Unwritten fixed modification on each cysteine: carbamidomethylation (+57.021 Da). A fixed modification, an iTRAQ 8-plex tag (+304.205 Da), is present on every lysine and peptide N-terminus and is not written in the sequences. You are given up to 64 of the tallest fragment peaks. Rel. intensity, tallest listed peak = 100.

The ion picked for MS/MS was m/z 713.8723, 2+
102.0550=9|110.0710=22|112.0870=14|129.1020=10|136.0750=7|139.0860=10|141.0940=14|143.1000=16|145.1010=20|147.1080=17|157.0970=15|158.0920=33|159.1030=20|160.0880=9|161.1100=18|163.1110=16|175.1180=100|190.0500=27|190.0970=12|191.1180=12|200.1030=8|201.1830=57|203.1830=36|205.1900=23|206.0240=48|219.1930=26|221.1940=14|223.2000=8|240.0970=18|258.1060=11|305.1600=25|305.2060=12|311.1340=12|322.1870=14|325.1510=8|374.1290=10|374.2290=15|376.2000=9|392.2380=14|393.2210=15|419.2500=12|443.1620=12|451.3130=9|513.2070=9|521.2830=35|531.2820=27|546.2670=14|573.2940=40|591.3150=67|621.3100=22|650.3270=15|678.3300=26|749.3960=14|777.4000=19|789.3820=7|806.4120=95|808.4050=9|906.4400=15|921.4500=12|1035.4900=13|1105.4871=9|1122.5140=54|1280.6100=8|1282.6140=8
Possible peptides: {"SNDGVEQAFR": 0.90}
Mods: only the fixed ones
Monoisotopic mass: 1425.7155 Da
Mass error: +10.2 ppm
Share of listed intensity explained: 38%
Measured neutral mass: 1425.730 Da
Residues the ladder does not order: none
Interpreted peaks:
| m/z | ion |
|---|---|
| 102.0550 | imm(E) |
| 112.0870 | imm(R-NH3) |
| 158.0920 | y1-NH3+ |
| 175.1180 | y1+ |
| 305.1600 | y2-NH3+ |
| 322.1870 | y2+ |
| 376.2000 | y3-NH3+ |
| 392.2380 | b1+ |
| 393.2210 | y3+ |
| 521.2830 | y4+ |
| 621.3100 | b3+ |
| 650.3270 | y5+ |
| 678.3300 | b4+ |
| 749.3960 | y6+ |
| 777.4000 | b5+ |
| 789.3820 | y7-NH3+ |
| 806.4120 | y7+ |
| 906.4400 | b6+ |
| 921.4500 | y8+ |
| 1035.4900 | y9+ |

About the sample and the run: The biological material was derived from Phaeodactylum tricornutum. Experimental condition: material: cells. Digestion: trypsin. Acquired on LTQ Orbitrap Velos.